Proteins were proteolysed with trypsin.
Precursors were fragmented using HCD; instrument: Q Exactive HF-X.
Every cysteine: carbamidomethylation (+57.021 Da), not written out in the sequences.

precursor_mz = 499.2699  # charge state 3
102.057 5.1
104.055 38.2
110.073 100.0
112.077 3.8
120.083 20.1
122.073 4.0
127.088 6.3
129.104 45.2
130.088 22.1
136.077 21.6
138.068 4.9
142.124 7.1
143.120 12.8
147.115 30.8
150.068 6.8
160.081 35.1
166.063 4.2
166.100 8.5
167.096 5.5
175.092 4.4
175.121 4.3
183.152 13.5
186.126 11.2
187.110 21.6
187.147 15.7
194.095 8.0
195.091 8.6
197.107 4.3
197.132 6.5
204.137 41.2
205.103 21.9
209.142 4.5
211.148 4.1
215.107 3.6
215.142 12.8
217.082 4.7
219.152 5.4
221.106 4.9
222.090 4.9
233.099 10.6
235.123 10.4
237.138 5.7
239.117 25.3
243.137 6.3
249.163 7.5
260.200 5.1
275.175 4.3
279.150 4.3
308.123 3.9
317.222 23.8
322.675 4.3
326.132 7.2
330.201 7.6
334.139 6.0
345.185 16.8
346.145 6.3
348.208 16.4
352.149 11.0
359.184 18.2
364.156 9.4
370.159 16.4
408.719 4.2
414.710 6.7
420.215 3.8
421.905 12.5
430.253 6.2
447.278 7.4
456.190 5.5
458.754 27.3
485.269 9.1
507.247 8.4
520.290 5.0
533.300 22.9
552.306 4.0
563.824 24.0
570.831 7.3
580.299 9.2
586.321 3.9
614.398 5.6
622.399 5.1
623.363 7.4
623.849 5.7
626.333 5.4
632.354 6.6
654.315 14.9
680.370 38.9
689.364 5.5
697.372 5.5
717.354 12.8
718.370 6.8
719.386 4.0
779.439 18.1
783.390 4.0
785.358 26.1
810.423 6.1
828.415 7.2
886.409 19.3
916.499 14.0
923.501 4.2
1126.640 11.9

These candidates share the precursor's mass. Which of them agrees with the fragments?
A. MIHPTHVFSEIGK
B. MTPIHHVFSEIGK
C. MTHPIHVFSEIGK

Answer: C

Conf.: 99%
Peak annotations:
ion	m/z
immonium E	102.057
immonium M	104.055
immonium H	110.073
immonium F	120.083
y1-H2O	129.104
y1-NH3	130.088
y1	147.115
PI-CO internal	183.152
y2-H2O	186.126
y2-NH3	187.110
y2	204.137
a2	205.103
HV-CO internal	209.142
PI internal	211.148
EI-CO internal	215.142
TH-H2O internal	221.106
b2	233.099
HP internal	235.123
HV internal	237.138
TH internal	239.117
EI internal	243.137
y3	317.222
FSE-H2O internal	346.145
HPI internal	348.208
b3-H2O	352.149
b6^2+	359.184
FSE internal	364.156
b3	370.159
b7^2+	408.719
y11^3+	421.905
PIHV internal	447.278
y8^2+	458.754
HPIH internal	485.269
y5	533.300
a5	552.306
y10^2+	563.824
b5	580.299
y11^2+	632.354
y6	680.370
a6	689.364
b6	717.354
y7	779.439
y8	916.499
y10	1126.640